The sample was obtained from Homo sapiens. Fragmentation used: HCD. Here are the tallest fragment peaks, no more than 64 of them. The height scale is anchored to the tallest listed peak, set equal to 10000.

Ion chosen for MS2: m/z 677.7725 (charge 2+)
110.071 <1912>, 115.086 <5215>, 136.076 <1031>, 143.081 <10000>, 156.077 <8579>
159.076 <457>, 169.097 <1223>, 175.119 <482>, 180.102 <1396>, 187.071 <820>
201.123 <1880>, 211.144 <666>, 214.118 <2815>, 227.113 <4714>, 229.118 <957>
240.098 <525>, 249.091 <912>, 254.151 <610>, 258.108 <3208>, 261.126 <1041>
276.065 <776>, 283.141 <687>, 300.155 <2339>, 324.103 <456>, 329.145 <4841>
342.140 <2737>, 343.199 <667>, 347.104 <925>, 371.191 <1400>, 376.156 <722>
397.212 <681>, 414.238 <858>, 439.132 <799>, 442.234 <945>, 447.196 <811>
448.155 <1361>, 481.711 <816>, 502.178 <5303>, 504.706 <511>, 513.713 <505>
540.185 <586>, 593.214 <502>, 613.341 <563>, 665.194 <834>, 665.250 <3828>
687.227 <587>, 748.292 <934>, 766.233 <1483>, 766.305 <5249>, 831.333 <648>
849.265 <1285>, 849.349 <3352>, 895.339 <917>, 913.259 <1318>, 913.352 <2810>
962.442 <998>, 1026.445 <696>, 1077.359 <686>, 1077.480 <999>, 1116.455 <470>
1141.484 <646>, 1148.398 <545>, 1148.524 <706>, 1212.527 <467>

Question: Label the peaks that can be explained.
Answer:
mz,ion
143.081,b2
156.077,y1
115.086,a2
329.145,b4
227.113,y2
258.108,int. AAD
214.118,b3
342.140,y3
300.155,int. ADL
110.071,imm. H
201.123,int. DL-CO
371.191,int. AADL
448.155,y7-H2O^2
261.126,int. LM[Oxidation]
136.076,imm. Y
229.118,int. DL
347.104,int. C[Carbamidomethyl]DA
249.091,int. M[Oxidation]T
187.071,int. AD
276.065,int. C[Carbamidomethyl]D
376.156,int. DLM[Oxidation]
159.076,int. AD-CO
324.103,int. YC[Carbamidomethyl]

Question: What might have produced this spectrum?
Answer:
1. AAADLM[Oxidation]TYC[Carbamidomethyl]DAH | confident, 99%

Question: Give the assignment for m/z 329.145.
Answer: m/z 329.145 corresponds to b4, i.e. the first 4 residues (AAAD), charge 1+.

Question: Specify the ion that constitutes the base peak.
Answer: The identity of the m/z 143.081 peak is b2: the first 2 residues (AA), charge 1+.

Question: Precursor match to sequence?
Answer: The calculated value is m/z 677.7737, and the resulting error is -1.8 ppm.

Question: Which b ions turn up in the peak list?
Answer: b2, b3 and b4.